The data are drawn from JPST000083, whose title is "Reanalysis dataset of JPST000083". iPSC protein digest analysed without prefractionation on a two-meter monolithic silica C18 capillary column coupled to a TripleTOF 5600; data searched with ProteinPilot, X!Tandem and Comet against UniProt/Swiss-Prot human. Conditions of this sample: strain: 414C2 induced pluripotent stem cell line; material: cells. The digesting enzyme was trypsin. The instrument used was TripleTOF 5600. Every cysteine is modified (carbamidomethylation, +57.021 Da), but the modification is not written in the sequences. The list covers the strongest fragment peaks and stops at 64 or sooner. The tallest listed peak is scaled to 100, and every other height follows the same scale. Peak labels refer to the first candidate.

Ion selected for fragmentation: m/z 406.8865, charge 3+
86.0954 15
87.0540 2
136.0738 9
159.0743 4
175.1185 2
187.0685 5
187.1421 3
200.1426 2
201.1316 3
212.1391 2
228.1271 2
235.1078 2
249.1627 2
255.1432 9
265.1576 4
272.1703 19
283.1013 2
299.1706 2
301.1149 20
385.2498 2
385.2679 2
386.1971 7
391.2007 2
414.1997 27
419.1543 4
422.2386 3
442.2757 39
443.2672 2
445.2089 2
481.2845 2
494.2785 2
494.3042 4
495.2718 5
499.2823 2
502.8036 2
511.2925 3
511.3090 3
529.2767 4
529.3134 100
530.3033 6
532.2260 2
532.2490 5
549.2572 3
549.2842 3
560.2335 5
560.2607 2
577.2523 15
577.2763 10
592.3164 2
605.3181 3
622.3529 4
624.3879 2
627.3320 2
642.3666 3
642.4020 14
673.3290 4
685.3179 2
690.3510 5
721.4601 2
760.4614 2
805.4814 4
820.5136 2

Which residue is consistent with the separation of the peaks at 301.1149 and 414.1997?
Subtraction gives 113.0848, which matches the residue mass of leucine or isoleucine (L/I) (113.0841).

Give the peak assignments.
175.1185 y1, 272.1703 y2, 385.2498 y3, 442.2757 y4, 529.3134 y5, 265.1576 y5^2+, 642.4020 y6, 187.0685 b2, 301.1149 b3, 414.1997 b4, 577.2523 b5, 690.3510 b6, 255.1432 y2-NH3, 511.2925 y5-H2O, 624.3879 y6-H2O, 283.1013 b3-H2O, 560.2335 b5-NH3, 673.3290 b6-NH3, 159.0743 a2, 299.1706 internal ANL, 86.0954 immonium L/I, 87.0540 immonium N, 136.0738 immonium Y

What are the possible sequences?
DANLYISGLPR 0.99

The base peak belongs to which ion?
At m/z 529.3134 the ion is y5, which denotes the last 5 residues (SGLPR), charge 1+.

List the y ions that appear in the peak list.
y1, y2, y3, y4, y5 and y6.

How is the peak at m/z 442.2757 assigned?
The ion observed at m/z 442.2757 is y4. It represents the last 4 residues (GLPR), charge 1+.